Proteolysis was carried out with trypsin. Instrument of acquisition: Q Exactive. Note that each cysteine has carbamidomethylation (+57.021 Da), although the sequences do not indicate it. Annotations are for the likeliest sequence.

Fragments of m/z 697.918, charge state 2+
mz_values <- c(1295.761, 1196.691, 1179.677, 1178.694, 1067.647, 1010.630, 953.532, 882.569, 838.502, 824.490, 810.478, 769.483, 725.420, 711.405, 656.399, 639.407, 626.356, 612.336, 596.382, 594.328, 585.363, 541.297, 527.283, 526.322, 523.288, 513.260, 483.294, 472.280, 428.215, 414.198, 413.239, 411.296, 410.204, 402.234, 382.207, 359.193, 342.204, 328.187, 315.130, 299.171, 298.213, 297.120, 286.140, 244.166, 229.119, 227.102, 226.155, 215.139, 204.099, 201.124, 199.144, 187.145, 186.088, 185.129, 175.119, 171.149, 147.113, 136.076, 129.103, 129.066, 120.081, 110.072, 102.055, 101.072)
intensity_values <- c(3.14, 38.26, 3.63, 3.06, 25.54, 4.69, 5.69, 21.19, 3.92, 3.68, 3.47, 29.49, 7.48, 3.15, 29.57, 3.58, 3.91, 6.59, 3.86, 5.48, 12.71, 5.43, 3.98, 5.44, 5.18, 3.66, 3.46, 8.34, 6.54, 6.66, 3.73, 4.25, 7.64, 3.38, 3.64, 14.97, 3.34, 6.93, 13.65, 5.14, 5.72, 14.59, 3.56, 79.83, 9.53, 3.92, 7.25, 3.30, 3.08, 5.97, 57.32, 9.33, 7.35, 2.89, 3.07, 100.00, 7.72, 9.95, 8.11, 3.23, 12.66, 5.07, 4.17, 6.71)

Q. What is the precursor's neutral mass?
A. 1393.821 Da, found by subtracting 1.00728 from the m/z and multiplying the difference by 2.

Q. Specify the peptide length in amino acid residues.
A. Length: 13 residues.

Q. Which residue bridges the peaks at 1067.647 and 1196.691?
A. That is a gap of 129.044, so it matches glutamate (E) (residue mass 129.043).

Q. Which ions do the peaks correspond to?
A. 147.113 [y1], 244.166 [y2], 359.193 [y3], 472.280 [y4], 585.363 [y5], 656.399 [y6], 769.483 [y7], 882.569 [y8], 1010.630 [y9], 1067.647 [y10], 1196.691 [y11], 1295.761 [y12], 199.144 [b2], 328.187 [b3], 626.356 [b6], 810.478 [b8], 129.103 [y1-H2O], 226.155 [y2-H2O], 171.149 [a2], 185.129 [int LA], 186.088 [int GQ], 201.124 [int VE-CO], 229.119 [int VE], 286.140 [int VEG], 297.120 [int EGQ-H2O], 298.213 [int LLA], 299.171 [int GQL], 315.130 [int EGQ], 342.204 [int LID], 411.296 [int LLAL], 413.239 [int ALID], 414.198 [int VEGQ], 428.215 [int EGQL], 101.072 [Imm-Q], 102.055 [Imm-E]

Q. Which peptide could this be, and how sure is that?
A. VVEGQLLALIDPK
P(correct): 99%

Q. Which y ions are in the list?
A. y1, y2, y3, y4, y5, y6, y7, y8, y9, y10, y11 and y12.

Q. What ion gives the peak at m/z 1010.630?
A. The ion y9 accounts for m/z 1010.630: the last 9 residues (QLLALIDPK), charge 1+.